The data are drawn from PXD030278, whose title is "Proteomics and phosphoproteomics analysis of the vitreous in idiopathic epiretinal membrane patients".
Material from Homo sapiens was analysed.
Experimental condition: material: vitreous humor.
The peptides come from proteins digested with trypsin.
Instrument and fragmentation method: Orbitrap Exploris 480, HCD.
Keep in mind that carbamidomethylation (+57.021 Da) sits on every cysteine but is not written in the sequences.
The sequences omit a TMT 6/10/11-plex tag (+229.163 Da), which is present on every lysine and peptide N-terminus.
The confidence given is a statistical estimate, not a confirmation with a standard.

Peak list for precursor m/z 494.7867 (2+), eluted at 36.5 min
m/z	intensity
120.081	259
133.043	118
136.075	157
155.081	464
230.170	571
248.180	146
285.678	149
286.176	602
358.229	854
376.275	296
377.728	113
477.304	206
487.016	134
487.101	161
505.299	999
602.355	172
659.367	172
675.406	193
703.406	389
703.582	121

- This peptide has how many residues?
  Residue count: 7.

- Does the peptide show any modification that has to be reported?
  No modification to report.

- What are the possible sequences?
  QFPTPGI (strong, 90%)

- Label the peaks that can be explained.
  120.081  Imm-F
155.081  internal PG
230.170  tag ion
286.176  y3
358.229  b1
477.304  a2
505.299  b2
602.355  b3
675.406  a4
703.406  b4

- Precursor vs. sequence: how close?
  The error is -0.4 ppm relative to the theoretical m/z of 494.7869.